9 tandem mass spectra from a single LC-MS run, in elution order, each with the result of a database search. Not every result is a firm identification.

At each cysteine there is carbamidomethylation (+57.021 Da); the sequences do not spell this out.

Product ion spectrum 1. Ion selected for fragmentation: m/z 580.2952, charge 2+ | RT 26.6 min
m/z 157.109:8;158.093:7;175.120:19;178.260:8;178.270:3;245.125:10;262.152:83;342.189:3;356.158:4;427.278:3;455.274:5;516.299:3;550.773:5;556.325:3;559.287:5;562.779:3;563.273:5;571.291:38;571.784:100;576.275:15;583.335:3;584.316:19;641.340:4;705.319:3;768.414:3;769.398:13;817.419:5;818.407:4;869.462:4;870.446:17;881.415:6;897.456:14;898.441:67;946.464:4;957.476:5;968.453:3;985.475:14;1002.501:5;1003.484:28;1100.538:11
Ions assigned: {"175.12": "y1", "262.15": "y2", "576.28": "y5", "705.32": "y6", "818.41": "y7", "946.46": "y8", "1003.48": "y9", "342.19": "b3", "455.27": "b4", "584.32": "b5", "641.34": "b6", "769.40": "b7", "898.44": "b8", "985.48": "b9", "157.11": "y1-H2O", "158.09": "y1-NH3", "245.13": "y2-NH3", "881.42": "b8-NH3", "968.45": "b9-NH3", "427.28": "a4", "556.33": "a5", "870.45": "a8", "957.48": "a9", "571.29": "precursor-H2O²⁺", "571.78": "precursor-NH3²⁺"}
Proposed peptide: RGQIQ[Deamidated]GQESR
Probability: 99%
Share of listed intensity explained: 86%
Cleavages seen: 9 of 9
Taxon: Rhizobium etli
Order not fixed by the main ion series: none

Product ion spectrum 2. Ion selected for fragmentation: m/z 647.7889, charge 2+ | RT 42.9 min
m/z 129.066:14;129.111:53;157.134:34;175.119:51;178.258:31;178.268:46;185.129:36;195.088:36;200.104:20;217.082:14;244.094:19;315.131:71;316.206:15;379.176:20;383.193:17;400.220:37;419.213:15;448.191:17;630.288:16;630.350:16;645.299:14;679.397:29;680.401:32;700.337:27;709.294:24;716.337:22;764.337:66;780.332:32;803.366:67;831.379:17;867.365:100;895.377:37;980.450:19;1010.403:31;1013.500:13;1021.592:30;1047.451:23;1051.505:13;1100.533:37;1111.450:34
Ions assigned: {"175.12": "y1", "379.18": "y3", "709.29": "y6", "780.33": "y7", "867.37": "y8", "980.45": "y9", "129.07": "b2", "200.10": "b3", "315.13": "b4", "645.30": "y6-CH4SO", "716.34": "y7-CH4SO", "803.37": "y8-CH4SO", "244.09": "GAD internal"}
Proposed peptide: AGADISATNN[Deamidated]GM[Oxidation]R
Probability: 95%
Share of listed intensity explained: 38%
Cleavages seen: 8 of 12
Taxon: Rhizobium etli
Order not fixed by the main ion series: A1-G2, T8-N10, G11-M12

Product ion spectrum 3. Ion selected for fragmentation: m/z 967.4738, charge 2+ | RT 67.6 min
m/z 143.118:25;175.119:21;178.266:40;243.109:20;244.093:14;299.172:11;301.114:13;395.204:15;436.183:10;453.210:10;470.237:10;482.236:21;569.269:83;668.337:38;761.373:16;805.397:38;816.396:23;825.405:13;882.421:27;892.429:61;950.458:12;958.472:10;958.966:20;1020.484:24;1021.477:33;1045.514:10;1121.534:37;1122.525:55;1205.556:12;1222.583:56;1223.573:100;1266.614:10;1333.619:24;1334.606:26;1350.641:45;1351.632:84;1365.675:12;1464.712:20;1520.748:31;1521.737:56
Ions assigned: {"175.12": "y1", "395.20": "y3", "482.24": "y4", "569.27": "y5", "668.34": "y6", "805.40": "y7", "892.43": "y8", "1021.48": "y9", "1122.53": "y10", "1223.57": "y11", "1351.63": "y12", "1464.71": "y13", "1521.74": "y14", "761.37": "y14²⁺", "825.41": "y15²⁺", "882.42": "y16²⁺", "470.24": "b5", "1266.61": "b12", "1365.68": "b13", "1205.56": "y11-H2O", "1333.62": "y12-H2O", "1334.61": "y12-NH3", "816.40": "y15-H2O²⁺", "453.21": "b5-NH3", "143.12": "a2", "958.47": "precursor-H2O²⁺", "958.97": "precursor-NH3²⁺", "243.11": "NQ internal", "299.17": "QGL internal"}
Proposed peptide: GINQGLQTTQ[Deamidated]SHVSSGYR
Probability: 70%
Close rivals: GINQGLQ[Deamidated]TTQSHVSSGYR (prob. 25%)
The fragments leave the site open.
Taxon: Rhizobium etli

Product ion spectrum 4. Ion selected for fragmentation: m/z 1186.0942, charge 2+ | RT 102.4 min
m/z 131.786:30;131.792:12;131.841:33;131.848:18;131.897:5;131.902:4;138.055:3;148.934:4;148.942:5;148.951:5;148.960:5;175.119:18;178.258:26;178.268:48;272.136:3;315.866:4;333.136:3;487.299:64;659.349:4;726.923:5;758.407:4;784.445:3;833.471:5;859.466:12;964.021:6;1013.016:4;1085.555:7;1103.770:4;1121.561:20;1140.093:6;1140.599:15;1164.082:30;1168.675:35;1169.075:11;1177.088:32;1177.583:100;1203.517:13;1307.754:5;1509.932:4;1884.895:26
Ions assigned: {"175.12": "y1", "487.30": "y4", "659.35": "y6", "758.41": "y7", "859.47": "y8", "1168.68": "y11", "726.92": "y13²⁺", "833.47": "y15²⁺", "964.02": "y17²⁺", "1085.56": "y19²⁺", "1203.52": "b10", "1884.90": "b17", "272.14": "y2-NH3", "1307.75": "y12-NH3", "1177.09": "precursor-H2O²⁺", "1177.58": "precursor-NH3²⁺"}
Proposed peptide: SNQ[Deamidated]NTCVNQRPLVTVGDVVNR
Probability: 20%
Close rivals: SNQN[Deamidated]TCVNQRPLVTVGDVVNR (prob. 15%)
The fragments leave the site open.

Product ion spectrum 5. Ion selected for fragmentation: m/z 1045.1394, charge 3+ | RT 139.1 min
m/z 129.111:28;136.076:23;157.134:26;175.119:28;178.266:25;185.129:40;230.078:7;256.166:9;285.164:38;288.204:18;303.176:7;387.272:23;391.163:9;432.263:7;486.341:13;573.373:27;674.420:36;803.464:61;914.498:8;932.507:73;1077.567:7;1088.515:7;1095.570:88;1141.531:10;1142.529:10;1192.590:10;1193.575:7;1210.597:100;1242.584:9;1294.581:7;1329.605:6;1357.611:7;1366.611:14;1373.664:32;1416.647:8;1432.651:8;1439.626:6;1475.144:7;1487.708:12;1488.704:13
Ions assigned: {"175.12": "y1", "288.20": "y2", "387.27": "y3", "486.34": "y4", "573.37": "y5", "674.42": "y6", "803.46": "y7", "932.51": "y8", "1095.57": "y9", "1210.60": "y10", "1373.66": "y11", "1487.71": "y12", "185.13": "b2", "256.17": "b3", "1141.53": "b11", "1242.58": "b12", "1329.61": "b13", "1416.65": "b14", "914.50": "y8-H2O", "1077.57": "y9-H2O", "1192.59": "y10-H2O", "1193.58": "y10-NH3", "157.13": "a2", "230.08": "ND internal", "391.16": "AGFD internal", "136.08": "Y immonium", "1142.53": "b11 13C", "1488.70": "y12 13C"}
Proposed peptide: LAAGFDVNHSETSSNDNYDYEETSVVLR isolated at M+1
Probability: 65%
Close rivals: LAAGFDVNHSETSSN[Deamidated]DNYDYEETSVVLR (prob. 15%); LAAGFDVNHSETSSNDN[Deamidated]YDYEETSVVLR (prob. 5%)
Taxon: Rhizobium etli

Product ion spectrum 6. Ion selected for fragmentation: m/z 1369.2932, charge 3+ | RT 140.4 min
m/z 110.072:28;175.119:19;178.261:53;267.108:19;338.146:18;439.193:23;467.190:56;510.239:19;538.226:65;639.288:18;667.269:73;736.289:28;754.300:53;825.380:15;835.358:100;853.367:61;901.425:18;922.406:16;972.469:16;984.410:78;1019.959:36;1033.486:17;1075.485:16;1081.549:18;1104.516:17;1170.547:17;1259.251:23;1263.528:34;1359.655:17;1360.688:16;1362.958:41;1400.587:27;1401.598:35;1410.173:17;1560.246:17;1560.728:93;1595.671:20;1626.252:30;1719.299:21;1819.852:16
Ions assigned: {"175.12": "y1", "639.29": "y5", "901.43": "y7", "972.47": "y8", "1263.53": "y10", "1400.59": "y11", "1019.96": "y17²⁺", "467.19": "b4", "538.23": "b5", "667.27": "b6", "754.30": "b7", "853.37": "b8", "984.41": "b9", "1075.49": "y18-NH3²⁺", "736.29": "b7-H2O", "835.36": "b8-H2O", "439.19": "a4", "825.38": "a8", "267.11": "EH internal", "338.15": "EHA internal", "110.07": "H immonium", "1401.60": "y11 13C"}
Proposed peptide: AEEHAESVMPGFTHLQTAQPVTFGHHCMAYVEMFGR isolated at M+3
Probability: 35%
Close rivals: AEEHAESVMPGFTHLQTAQ[Deamidated]PVTFGHHCMAYVEMFGR isolated at M+2 (prob. 25%); AEEHAESVMPGFTHLQ[Deamidated]TAQPVTFGHHCMAYVEMFGR isolated at M+2 (prob. 25%)
Either deamidation, or the instrument picked a heavier isotope.
Taxon: Rhizobium etli

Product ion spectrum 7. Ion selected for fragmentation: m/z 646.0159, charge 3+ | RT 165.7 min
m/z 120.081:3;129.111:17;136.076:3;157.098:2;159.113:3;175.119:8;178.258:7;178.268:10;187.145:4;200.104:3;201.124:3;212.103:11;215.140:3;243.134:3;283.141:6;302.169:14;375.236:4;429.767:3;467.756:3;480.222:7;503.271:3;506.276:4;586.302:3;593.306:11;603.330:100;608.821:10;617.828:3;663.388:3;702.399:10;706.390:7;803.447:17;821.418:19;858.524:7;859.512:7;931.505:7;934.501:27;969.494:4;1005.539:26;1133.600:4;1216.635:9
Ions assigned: {"175.12": "y1", "375.24": "y3", "506.28": "y4", "603.33": "y5", "302.17": "y5²⁺", "702.40": "y6", "803.45": "y7", "931.51": "y8", "480.22": "b4", "593.31": "b5", "706.39": "b6", "821.42": "b7", "934.50": "b8", "467.76": "b8²⁺", "1005.54": "b9", "503.27": "b9²⁺", "1133.60": "b10", "617.83": "b11²⁺", "586.30": "y5-NH3", "1216.64": "b11-H2O", "608.82": "b11-H2O²⁺", "200.10": "AQ internal", "201.12": "TV internal"}
Proposed peptide: N[Deamidated]NIHIIDLAQTVPMLSR
Probability: 75%
Close rivals: NN[Deamidated]IHIIDLAQTVPMLSR (prob. 20%)
The fragments leave the site open.
Taxon: Rhizobium etli

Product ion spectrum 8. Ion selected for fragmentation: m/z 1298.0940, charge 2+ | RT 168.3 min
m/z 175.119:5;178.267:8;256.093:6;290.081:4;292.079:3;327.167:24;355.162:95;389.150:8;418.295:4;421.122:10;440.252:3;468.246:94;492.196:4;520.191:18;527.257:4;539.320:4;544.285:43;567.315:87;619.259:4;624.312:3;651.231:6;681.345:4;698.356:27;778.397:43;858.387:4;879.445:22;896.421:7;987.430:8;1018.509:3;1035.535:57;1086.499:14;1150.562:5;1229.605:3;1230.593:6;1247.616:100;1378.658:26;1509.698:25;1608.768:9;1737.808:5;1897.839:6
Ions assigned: {"175.12": "y1", "544.29": "y5", "681.35": "y6", "778.40": "y7", "879.45": "y8", "1035.54": "y10", "1150.56": "y11", "1247.62": "y12", "624.31": "y12²⁺", "1378.66": "y13", "1509.70": "y14", "1608.77": "y15", "1737.81": "y16", "1897.84": "y17", "256.09": "b3", "355.16": "b4", "468.25": "b5", "567.32": "b6", "698.36": "b7", "858.39": "b8", "987.43": "b9", "1086.50": "b10", "527.26": "y5-NH3", "1018.51": "y10-NH3", "1229.61": "y12-H2O", "1230.59": "y12-NH3", "327.17": "a4", "440.25": "a5", "539.32": "a6", "290.08": "CE internal", "292.08": "MC internal", "389.15": "CEV internal", "421.12": "MCE internal", "520.19": "VMCE internal"}
Proposed peptide: TN[Ammonia-loss]GVLVMCEVMMPDGVTPHPSNAR
Probability: 70%

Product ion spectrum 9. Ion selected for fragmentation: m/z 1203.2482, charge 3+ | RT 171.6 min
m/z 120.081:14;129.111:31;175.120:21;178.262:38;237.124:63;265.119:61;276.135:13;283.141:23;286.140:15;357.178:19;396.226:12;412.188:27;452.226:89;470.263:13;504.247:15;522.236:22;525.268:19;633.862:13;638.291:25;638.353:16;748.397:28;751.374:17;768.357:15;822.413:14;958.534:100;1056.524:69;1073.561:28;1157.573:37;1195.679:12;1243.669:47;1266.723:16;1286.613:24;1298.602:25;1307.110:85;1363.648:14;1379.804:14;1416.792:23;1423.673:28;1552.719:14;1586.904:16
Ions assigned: {"175.12": "y1", "452.23": "y4", "638.29": "y6", "751.37": "y7", "822.41": "y8", "1056.52": "y10", "1157.57": "y11", "1286.61": "y12", "1423.67": "y13", "1552.72": "y14", "1307.11": "y23²⁺", "1363.65": "y24²⁺", "265.12": "b2", "412.19": "b3", "768.36": "b7", "1298.60": "y23-NH3²⁺", "522.24": "b5-H2O", "1073.56": "b10-H2O", "237.12": "a2", "276.14": "FAG internal", "283.14": "PAN internal", "286.14": "GID internal", "357.18": "NLE internal", "396.23": "IPAN internal", "470.26": "NLEL internal", "525.27": "PANLE internal", "638.35": "PANLEL internal", "120.08": "F immonium"}
Proposed peptide: TYFAGIDLIPANLELMEYEHETPHAIADGYGR isolated at M+1
Probability: 90%
Share of listed intensity explained: 70%
Cleavages seen: 15 of 31
Taxon: Rhizobium etli
Order not fixed by the main ion series: T1-Y2, A4-D7, P10-Y18, P23-H24, A27-D28, G29-G31

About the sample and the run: The sample material stems from Rhizobium etli CFN 42. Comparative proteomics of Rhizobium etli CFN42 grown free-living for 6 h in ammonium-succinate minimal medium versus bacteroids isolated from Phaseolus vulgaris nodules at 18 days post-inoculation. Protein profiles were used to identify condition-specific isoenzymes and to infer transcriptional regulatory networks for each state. Experimental condition: strain: CFN42; material: free-living cells; setting: free-living culture; time: 6 h growth; medium: minimal medium with ammonium chloride and succinate. Proteolysis was carried out with trypsin. Instrument used: LTQ. Fragmentation used: HCD.